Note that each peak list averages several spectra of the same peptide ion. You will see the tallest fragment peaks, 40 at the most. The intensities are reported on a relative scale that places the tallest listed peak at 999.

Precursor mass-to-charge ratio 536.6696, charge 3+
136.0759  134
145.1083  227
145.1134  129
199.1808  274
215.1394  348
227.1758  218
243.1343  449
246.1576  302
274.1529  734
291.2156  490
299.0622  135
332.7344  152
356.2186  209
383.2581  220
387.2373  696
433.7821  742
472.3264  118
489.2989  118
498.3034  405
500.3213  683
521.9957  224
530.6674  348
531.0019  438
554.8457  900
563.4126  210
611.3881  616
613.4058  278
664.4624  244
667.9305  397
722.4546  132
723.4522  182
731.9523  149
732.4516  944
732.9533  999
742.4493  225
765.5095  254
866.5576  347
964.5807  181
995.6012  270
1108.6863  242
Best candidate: (itraq4)-EIILETTTK(itraq4)K(itraq4)
Certainty: 99%
Modified residues: an iTRAQ 4-plex tag on the N-terminus, an iTRAQ 4-plex tag on K9 and an iTRAQ 4-plex tag on K10
Formula: C64[13C]9H130N15[15N]3O21
Theoretical neutral mass: 1606.9871 Da
Intensity explained: 78%
Backbone bonds with an ion: 9 of 9
Peak identities:
mz,ion
145.1083,tag ion
199.1808,internal II-CO
215.1394,internal LE-CO
227.1758,internal II
243.1343,internal LE
246.1576,a(1)
274.1529,b(1)
291.2156,y(1)
332.7344,y(3)^2
356.2186,internal ILE
383.2581,y(4)^2
387.2373,b(2)
433.7821,y(5)^2
472.3264,a(3)
489.2989,y(6)-H2O^2
498.3034,y(6)^2
500.3213,b(3)
530.6674,precursor-H2O^3
531.0019,precursor-H2O^3 13C
554.8457,y(7)^2
563.4126,y(2)
611.3881,y(8)^2
613.4058,b(4)
664.4624,y(3)
667.9305,y(9)^2
742.4493,b(5)
765.5095,y(4)
866.5576,y(5)
995.6012,y(6)
1108.6863,y(7)

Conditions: The sample analysed here came from Plasmodium falciparum. The experiment used HCD for fragmentation.